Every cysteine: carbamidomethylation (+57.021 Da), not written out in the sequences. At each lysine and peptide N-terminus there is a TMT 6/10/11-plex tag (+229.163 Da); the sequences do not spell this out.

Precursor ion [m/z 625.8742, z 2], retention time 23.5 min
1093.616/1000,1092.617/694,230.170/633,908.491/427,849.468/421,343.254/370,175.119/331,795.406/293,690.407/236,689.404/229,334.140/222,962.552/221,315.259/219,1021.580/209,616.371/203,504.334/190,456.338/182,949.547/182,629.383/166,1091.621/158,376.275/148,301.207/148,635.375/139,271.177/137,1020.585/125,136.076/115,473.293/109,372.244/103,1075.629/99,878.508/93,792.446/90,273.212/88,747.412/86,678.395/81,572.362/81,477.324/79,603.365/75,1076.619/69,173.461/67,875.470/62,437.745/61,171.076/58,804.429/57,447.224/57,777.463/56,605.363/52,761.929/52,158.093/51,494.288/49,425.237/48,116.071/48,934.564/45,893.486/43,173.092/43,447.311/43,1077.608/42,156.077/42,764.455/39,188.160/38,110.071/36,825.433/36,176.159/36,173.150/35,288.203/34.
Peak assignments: 376.275 is y1 | 447.311 is y2 | 504.334 is y3 | 635.375 is y4 | 795.406 is y5 | 908.491 is y6 | 343.254 is b1 | 456.338 is b2 | 616.371 is b3 | 747.412 is b4 | 804.429 is b5 | 875.470 is b6 | 315.259 is a1 | 230.170 is whole tag
Rank 1: IICMGAK - 95%
PTMs: only the fixed ones; Elemental formula: C49[13C]8H101N11[15N]2O13S2; Calculated mass: 1249.7292 Da; Bond coverage: 6 of 6; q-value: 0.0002; Protein match: Gamma-glutamylcyclotransferase (GGCT, O75223); Location: 142-148

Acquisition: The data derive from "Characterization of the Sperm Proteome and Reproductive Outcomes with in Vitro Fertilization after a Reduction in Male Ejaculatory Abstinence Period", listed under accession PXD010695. Source species: Homo sapiens. Digestion: trypsin. Mass spectrometer Orbitrap Fusion, fragmentation HCD.